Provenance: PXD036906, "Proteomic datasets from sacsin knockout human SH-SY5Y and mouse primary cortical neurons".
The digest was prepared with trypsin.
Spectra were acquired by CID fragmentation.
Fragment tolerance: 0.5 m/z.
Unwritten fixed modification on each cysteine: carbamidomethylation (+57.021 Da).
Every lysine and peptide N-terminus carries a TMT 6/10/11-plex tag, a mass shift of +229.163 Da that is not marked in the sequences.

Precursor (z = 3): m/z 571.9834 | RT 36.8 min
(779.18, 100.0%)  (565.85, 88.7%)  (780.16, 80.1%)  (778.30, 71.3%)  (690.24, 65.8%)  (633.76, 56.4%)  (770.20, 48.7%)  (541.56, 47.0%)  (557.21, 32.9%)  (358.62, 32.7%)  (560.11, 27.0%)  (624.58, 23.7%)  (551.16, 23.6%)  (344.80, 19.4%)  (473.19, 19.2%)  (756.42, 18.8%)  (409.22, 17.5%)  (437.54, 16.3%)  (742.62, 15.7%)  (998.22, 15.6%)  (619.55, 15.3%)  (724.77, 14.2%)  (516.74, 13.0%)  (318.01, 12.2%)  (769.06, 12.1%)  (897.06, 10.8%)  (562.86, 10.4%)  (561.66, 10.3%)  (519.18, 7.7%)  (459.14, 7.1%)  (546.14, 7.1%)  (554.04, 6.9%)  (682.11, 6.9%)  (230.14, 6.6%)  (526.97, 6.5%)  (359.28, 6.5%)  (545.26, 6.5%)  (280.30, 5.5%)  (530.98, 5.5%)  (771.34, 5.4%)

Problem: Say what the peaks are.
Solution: 358.62 b_2++ +KE, 409.22 b_3++ +T, 473.19 b_5++ +GA, 516.74 b_6++ +S, 560.11 b_7++ +S, 633.76 b_8++ +F, 690.24 b_9++ +L, 770.20 b_10++ +C, 318.01 y_2-NH3, 565.85 prec-H2O+++

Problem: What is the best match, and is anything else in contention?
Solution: KETGASSFLCR (99%)

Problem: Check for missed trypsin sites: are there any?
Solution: Yes: after K1 (1 in all).